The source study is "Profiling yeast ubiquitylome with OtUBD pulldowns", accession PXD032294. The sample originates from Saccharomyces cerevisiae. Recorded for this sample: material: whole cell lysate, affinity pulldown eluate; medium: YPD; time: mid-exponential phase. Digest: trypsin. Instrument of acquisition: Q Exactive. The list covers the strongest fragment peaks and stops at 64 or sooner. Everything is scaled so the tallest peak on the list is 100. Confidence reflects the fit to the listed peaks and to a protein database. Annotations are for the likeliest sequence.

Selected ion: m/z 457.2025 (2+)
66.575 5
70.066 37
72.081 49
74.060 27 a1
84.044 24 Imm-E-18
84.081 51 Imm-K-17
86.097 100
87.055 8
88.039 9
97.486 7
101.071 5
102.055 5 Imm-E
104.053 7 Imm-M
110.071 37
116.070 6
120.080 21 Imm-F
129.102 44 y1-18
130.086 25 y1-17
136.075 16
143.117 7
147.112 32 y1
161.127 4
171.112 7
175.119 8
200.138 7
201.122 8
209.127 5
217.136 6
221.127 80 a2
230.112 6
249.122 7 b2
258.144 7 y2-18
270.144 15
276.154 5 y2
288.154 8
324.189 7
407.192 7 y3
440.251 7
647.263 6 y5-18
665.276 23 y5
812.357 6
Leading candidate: TFEEMEK
Estimated confidence: confident, 99%
Chemical formula: C39H60N8O15S
Monoisotopic mass: 912.3899 Da
Precursor mass error: +0.6 ppm
Share of listed intensity explained: 49%
Bond coverage: 4 of 6
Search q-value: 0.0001
From protein: Alpha-1,3-mannosyltransferase MNN1 (MNN1, P39106)
Residues: 654-660
Stretches of unproven order: T1-F2